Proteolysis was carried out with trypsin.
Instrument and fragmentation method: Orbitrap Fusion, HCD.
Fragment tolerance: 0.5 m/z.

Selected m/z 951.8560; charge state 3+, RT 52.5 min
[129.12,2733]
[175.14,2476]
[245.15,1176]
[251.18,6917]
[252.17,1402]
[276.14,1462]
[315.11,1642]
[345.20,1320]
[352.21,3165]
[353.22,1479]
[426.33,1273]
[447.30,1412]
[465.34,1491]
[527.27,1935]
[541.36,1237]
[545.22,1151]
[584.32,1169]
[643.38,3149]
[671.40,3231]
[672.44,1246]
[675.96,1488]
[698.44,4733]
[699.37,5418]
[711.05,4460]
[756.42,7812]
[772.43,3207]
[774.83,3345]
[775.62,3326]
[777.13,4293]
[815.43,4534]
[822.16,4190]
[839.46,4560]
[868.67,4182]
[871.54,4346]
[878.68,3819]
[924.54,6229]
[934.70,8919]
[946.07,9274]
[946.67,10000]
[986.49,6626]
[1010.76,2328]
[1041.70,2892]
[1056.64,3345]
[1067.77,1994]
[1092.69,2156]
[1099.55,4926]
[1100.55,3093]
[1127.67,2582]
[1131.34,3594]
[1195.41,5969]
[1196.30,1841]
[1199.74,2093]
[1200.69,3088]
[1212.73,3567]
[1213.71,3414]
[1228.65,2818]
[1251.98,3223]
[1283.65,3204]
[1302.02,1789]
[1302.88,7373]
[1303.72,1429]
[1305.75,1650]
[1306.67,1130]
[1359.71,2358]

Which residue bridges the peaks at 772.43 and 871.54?
Subtraction gives 99.11, which matches the residue mass of valine (V) (99.07).

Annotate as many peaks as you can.
175.14: y1
671.40: y6
772.43: y7
871.54: y8
986.49: y9
1099.55: y10
1212.73: y11
1283.65: y12
711.05: y13++
774.83: y14++
1010.76: y18++
1131.34: y20++
1195.41: y21++
1251.98: y22++
868.67: y23+++
251.18: b2
352.21: b3
465.34: b4
1305.75: b11
934.70: b16++
1041.70: b18++
447.30: b4-H2O
777.13: b13-H2O++
946.07: p-H2O+++
672.44: y6 M+1
1100.55: y10 M+1
1213.71: y11 M+1
1306.67: b11 M+1

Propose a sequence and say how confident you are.
LHTIKQIIDQDKHALLDVTPNAVDR [99%]

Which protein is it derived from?
Tight junction protein 1 (Tjp1, P39447), residues 691 to 715.

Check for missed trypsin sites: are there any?
2 in total, after K5 and K12.